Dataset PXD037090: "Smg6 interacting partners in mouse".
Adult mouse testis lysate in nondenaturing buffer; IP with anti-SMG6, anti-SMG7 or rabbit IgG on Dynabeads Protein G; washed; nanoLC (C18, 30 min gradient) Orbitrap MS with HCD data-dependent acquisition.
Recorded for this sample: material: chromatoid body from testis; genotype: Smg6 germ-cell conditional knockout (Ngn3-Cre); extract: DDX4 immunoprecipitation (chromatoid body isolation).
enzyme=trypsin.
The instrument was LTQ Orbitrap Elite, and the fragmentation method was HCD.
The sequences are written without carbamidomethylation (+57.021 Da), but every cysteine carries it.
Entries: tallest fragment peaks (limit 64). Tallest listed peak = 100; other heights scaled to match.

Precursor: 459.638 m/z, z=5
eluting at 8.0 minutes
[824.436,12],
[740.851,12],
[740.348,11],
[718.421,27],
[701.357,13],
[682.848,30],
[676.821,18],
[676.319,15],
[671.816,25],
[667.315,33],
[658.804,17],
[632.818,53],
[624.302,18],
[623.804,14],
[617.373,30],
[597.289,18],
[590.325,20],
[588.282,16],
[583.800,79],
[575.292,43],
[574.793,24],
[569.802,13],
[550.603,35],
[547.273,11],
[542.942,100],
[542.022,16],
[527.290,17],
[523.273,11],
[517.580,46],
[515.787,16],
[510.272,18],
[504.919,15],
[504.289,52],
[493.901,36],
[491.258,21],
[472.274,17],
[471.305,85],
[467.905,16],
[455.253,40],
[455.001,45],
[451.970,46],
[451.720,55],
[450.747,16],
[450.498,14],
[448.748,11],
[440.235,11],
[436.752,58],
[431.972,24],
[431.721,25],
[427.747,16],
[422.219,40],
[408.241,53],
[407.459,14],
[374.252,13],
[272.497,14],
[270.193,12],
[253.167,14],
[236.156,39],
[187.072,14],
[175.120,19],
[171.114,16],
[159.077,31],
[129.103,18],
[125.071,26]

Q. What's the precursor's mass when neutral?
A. The m/z less the proton mass (1.00728), all multiplied by 5, is 2293.154 Da.

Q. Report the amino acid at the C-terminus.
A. Lysine [K].

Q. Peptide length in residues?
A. 21 residues.

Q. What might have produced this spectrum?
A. {"LRQEQENHGTASAGPTLSNRK": "99%"}

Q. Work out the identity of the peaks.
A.
504.289,y4
617.373,y5
718.421,y6
408.241,y7++
272.497,y7+++
436.752,y8++
472.274,y9++
515.787,y10++
547.273,y16+++
270.193,b2
527.290,b4
597.289,b10++
676.319,b12++
740.348,b14++
493.901,b14+++
129.103,y1-H2O
427.747,y8-H2O++
253.167,b2-NH3
510.272,b4-NH3
588.282,b10-H2O++
623.804,b11-H2O++
624.302,b11-NH3++
667.315,b12-H2O++
676.821,b12++ iso1
740.851,b14++ iso1